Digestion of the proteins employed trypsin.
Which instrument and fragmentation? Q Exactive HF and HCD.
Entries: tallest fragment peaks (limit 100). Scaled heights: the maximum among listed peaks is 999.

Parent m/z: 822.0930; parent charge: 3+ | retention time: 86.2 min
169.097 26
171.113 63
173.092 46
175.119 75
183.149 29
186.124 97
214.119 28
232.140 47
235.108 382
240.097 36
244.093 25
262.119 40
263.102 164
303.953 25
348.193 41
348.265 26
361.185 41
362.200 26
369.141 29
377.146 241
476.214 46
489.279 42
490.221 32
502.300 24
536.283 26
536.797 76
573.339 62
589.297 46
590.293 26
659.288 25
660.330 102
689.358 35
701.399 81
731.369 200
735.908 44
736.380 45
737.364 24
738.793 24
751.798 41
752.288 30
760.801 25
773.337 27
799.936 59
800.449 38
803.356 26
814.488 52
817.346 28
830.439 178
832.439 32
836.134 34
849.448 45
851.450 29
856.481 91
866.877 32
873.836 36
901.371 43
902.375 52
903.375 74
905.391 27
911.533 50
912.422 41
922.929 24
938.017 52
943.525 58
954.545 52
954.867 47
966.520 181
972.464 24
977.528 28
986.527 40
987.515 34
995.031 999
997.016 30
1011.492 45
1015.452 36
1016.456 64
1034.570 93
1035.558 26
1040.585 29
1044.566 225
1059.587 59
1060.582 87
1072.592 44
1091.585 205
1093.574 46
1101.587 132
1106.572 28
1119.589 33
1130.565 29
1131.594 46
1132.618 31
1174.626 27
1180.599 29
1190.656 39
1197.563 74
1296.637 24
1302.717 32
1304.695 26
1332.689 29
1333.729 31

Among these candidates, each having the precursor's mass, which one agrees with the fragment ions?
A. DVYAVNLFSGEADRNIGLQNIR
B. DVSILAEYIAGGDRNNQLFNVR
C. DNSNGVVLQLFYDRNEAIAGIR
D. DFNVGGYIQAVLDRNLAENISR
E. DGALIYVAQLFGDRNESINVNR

It's D: DFNVGGYIQAVLDRNLAENISR. Matched b and y ion counts: 1 for A, 2 for B, 1 for C, 16 for D and 4 for E.

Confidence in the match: firm
Peak assignments: y1+ = 175.12 | y4+ = 489.28 | y6+ = 689.36 | y9+ = 1072.59 | y9++ = 536.80 | y13++ = 735.91 | y14++ = 799.94 | y15++ = 856.48 | y16++ = 938.02 | y17++ = 966.52 | y18++ = 995.03 | y19++ = 1044.57 | y20++ = 1101.59 | b2+ = 263.10 | b3+ = 377.15 | b4+ = 476.21 | y19-H2O++ = 1035.56 | a2+ = 235.11 | internal AV = 171.11 | internal NV-CO = 186.12 | internal NV = 214.12 | internal EN = 244.09 | internal FN = 262.12 | internal FNV = 361.19